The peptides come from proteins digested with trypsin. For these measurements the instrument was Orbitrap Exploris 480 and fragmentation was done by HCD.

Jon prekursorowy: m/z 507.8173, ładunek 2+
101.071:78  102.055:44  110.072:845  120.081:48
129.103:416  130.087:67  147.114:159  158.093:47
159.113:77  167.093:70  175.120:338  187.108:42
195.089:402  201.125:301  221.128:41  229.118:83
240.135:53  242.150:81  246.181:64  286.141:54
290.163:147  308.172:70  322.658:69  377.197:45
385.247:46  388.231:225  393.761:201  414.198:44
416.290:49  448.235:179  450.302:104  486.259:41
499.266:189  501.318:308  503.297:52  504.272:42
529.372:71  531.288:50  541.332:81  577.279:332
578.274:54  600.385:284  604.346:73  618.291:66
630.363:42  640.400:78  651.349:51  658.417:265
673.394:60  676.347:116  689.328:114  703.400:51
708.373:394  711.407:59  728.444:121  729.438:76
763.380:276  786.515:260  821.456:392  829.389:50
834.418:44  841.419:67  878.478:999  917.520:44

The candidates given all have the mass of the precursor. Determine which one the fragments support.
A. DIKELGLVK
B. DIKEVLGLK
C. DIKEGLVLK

A, peptide DIKELGLVK. Matched b and y ions by option: 10 for A, 8 for B and 8 for C.

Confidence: near certain
Annotated peaks:
102.055  imm(E)
129.103  y(1)-H2O
130.087  y(1)-NH3
147.114  y(1)
201.125  a(2)
229.118  b(2)
246.181  y(2)
385.247  y(7)-NH3++
393.761  y(7)++
416.290  y(4)
450.302  y(8)++
486.259  b(4)
529.372  y(5)
640.400  y(6)-H2O
658.417  y(6)
786.515  y(7)
Probably co-isolated: M[+15.9949]KDLNAASVEAAMR, 3+, precursor 508.25. Ions: y(1) 175.120, y(3) 377.197, y(4) 448.235, y(5) 577.279, b(5) 618.291, y(6) 676.347, b(6) 689.328, y(7) 763.380, y(8) 834.418